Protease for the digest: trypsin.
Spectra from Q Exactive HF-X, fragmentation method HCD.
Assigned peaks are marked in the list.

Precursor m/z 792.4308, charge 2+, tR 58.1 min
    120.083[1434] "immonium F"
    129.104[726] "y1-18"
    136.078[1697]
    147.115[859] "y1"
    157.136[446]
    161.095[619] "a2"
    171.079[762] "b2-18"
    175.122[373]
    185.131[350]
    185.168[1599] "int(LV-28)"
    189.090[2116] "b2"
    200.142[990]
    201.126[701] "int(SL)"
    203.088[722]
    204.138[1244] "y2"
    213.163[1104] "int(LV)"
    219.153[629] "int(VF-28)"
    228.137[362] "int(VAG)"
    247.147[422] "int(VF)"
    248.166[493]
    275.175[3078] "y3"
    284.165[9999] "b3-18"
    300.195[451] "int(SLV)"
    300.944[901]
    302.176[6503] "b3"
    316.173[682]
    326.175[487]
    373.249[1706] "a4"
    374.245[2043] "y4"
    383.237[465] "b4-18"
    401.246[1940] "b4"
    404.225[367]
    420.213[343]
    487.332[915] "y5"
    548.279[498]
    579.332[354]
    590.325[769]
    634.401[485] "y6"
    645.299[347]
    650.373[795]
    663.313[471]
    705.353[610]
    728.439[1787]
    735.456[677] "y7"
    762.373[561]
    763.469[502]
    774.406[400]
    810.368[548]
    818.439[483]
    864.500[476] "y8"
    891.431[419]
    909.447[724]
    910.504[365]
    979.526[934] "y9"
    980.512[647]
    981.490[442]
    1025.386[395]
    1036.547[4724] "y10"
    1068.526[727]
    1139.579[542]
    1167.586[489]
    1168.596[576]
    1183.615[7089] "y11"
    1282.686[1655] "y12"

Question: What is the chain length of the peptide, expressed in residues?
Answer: Peptide length = 15 residues.

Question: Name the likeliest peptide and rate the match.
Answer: TSLVFGDETFLVAGK (very strong, 99%)

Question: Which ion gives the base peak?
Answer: The ion observed at m/z 284.165 is b3-18. It represents the first 3 residues (TSL), charge 1+ after loss of water.

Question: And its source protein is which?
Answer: Putative RNA methyltransferase (YfjO) (BTBSAS_10189, A0A2X0QC70, Brochothrix thermosphacta), residues 258 to 272 (not unique: other genes encoding it, 1).

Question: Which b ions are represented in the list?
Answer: b2, b3 and b4.

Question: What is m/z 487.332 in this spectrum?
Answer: Ion: y5. m/z: 487.332. Corresponds to the last 5 residues (LVAGK), charge 1+.